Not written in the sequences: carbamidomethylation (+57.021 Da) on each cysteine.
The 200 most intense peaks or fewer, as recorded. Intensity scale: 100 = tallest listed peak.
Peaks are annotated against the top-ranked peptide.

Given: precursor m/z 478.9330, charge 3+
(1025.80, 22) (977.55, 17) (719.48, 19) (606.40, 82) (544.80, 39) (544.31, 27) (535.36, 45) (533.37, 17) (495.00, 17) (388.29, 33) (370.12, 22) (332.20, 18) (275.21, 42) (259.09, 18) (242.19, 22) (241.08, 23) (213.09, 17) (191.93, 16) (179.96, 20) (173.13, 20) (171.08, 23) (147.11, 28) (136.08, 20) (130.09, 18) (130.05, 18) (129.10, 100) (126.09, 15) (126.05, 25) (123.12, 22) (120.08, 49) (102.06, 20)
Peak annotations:
147.11 → y1 +K
275.21 → y2 +K
388.29 → y3 +L
535.36 → y4 +F
606.40 → y5 +A
719.48 → y6 +I
129.10 → y1-H2O
130.09 → y1-NH3
544.31 → y9-H2O++
544.80 → y9-NH3++
102.06 → a1
241.08 → internal EE-H2O
242.19 → internal LK
259.09 → internal EE
332.20 → internal IAF
120.08 → imm. F
Top hit: ESLQEEIAFLKK (prob. 99%)
Bond coverage: 6 of 11 | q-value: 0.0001 | Organism: Homo sapiens | Cleavage: one end was not made by the enzyme

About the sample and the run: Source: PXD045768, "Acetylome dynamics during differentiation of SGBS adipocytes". Species sampled: Homo sapiens. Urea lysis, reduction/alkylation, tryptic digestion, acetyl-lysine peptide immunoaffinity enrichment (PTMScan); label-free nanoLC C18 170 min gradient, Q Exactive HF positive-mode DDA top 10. Experimental condition: strain: SGBS; material: differentiating adipocytes (cells); treatment: adipogenic differentiation; extract: acetyl-lysine immunoaffinity enriched peptides. Cleaved with trypsin. Instrument of acquisition: Q Exactive HF.